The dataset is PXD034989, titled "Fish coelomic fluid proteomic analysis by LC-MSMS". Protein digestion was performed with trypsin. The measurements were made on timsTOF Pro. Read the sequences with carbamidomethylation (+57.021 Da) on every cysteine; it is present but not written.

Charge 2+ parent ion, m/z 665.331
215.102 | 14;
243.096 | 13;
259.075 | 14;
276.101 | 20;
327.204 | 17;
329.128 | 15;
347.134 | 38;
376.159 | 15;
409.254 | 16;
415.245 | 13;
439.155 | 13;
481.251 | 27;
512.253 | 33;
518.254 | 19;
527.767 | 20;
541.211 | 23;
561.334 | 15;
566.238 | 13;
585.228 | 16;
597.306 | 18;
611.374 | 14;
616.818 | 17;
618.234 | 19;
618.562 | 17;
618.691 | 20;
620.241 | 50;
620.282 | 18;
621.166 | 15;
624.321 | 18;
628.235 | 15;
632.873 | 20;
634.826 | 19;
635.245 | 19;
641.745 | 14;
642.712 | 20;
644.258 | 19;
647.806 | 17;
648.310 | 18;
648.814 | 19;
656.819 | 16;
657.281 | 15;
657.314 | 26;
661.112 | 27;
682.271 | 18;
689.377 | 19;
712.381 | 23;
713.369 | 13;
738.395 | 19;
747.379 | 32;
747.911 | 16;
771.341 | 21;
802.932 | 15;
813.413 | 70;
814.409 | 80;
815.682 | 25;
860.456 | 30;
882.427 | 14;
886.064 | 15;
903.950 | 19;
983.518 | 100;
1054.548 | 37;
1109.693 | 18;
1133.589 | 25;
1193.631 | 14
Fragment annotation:
512.253  y_4
712.381  y_6 +SI
813.413  y_7 +T
983.518  y_9 +GI
1054.548  y_10 +A
276.101  b_2 +M(+15.99)Q
347.134  b_3 +A
259.075  b_2-NH3
329.128  b_3-H2O
656.819  precursor-NH3++
Peptide call: M(+15.99)QAGITSIMSFK
Certainty: good
Modified residues: oxidation on M1 | Formula: C57H96N14O18S2 | Monoisotopic mass: 1328.6468 Da | Matched intensity: 25% | Cleavages seen: 5 of 11 | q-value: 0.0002 | Measured neutral mass: 1328.647 Da